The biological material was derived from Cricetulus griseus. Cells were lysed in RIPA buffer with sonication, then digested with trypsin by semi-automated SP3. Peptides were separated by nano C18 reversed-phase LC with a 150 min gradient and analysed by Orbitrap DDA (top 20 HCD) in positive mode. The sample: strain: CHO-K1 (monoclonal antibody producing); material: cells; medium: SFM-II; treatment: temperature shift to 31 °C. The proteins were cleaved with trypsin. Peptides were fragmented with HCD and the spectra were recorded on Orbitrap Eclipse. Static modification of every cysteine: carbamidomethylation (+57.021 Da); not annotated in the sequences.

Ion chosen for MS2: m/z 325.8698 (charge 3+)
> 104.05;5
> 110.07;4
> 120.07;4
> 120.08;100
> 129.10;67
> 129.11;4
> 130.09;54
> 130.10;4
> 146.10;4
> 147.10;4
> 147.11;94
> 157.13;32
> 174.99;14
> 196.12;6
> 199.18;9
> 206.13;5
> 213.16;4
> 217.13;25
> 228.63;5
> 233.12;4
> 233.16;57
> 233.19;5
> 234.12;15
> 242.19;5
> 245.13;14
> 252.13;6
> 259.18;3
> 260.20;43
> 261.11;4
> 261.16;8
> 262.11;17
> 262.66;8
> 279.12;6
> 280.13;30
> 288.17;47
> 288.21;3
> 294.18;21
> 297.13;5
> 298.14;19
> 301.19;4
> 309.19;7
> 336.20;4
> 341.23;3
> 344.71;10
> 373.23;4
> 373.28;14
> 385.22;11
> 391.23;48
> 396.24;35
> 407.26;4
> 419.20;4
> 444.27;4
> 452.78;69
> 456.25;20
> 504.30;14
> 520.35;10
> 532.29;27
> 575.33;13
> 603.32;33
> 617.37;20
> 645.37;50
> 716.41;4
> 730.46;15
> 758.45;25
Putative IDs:
* ALRDFLLK (high)
Modifications: none
Theoretical neutral mass: 974.5913 Da
Error: -3.8 ppm
Intensity explained: 61%
Backbone bonds with an ion: 7 of 7
Observed mass: 974.588 Da
Stretches of unproven order: none
Assignments: 120.08 [Imm-F] | 129.10 [y1-H2O] | 129.11 [Imm-R] | 130.09 [y1-NH3] | 147.11 [y1] | 157.13 [a2] | 228.63 [b4²⁺] | 233.16 [internal FL-CO] | 242.19 [y2-H2O] | 260.20 [y2] | 261.16 [internal FL] | 341.23 [b3] | 373.28 [y3] | 385.22 [internal LRD] | 396.24 [y6²⁺] | 419.20 [internal RDF] | 444.27 [y7-NH3²⁺] | 452.78 [y7²⁺] | 456.25 [b4] | 520.35 [y4] | 532.29 [internal LRDF] | 575.33 [a5] | 603.32 [b5] | 617.37 [y5-H2O] | 716.41 [b6]